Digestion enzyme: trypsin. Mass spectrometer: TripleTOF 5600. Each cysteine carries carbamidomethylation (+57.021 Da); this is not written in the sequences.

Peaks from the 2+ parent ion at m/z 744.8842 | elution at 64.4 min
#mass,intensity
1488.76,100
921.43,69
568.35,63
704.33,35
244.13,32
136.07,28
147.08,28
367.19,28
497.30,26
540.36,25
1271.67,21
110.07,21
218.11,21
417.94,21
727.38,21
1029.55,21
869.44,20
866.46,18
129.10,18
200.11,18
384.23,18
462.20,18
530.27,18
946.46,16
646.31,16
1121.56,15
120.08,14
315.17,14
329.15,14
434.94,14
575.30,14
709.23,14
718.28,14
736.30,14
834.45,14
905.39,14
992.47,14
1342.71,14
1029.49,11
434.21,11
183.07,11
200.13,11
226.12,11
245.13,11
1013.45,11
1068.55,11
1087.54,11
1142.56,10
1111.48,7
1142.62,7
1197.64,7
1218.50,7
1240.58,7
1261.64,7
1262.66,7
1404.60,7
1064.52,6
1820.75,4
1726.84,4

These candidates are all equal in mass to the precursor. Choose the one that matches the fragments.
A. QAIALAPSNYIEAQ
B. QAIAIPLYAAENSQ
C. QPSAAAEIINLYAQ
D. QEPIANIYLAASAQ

Answer: A
Looking at matched b and y ions, we get 12 for A, 6 for B, 4 for C and 3 for D.

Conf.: strong, 85%
Lower-ranked matches: AQIALAPSNYIEAQ [very weak, 5%]
Assignments (top candidate): 921.43 = y8, 568.35 = b6, 704.33 = int PSNYIE, 136.07 = Y immonium, 147.08 = y1, 497.30 = b5, 540.36 = a6, 1271.67 = b12, 1029.55 = b10, 866.46 = b9, 200.11 = b2, 384.23 = b4, 462.20 = int PSNY, 329.15 = y3-H2O, 992.47 = y9, 1342.71 = b13, 183.07 = b2-NH3, 1087.54 = y10-H2O, 1142.62 = b11